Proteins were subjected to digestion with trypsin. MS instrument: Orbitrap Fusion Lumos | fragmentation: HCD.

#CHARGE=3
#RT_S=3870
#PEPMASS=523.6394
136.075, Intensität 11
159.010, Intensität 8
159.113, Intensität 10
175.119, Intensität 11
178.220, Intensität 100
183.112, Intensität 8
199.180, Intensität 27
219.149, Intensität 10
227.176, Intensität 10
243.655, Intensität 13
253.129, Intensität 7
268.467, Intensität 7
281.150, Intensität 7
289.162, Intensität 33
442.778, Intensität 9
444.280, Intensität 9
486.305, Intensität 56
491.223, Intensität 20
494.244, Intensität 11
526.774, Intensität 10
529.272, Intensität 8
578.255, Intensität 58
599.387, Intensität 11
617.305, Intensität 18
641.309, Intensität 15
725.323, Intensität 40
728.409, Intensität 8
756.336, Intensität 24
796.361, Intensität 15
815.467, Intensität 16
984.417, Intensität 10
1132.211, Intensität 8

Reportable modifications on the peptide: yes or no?
Yes. To report: a diglycine remnant of ubiquitin on K5.

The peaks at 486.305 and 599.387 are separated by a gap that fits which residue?
Delta = 113.082; match: leucine or isoleucine (L/I) (residue mass 113.084).

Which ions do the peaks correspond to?
ion	m/z
y1	175.119
a2	199.180
b2	227.176
y4²⁺	243.655
y4	486.305
y5	599.387
y12²⁺	728.409
y7	815.467

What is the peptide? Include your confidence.
1. ILGEK(gg)VSEIPLTR 99%

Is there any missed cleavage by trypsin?
No missed sites.

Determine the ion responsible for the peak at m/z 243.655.
The peak at m/z 243.655 belongs to y4²⁺, i.e. the last 4 residues (PLTR), charge 2+.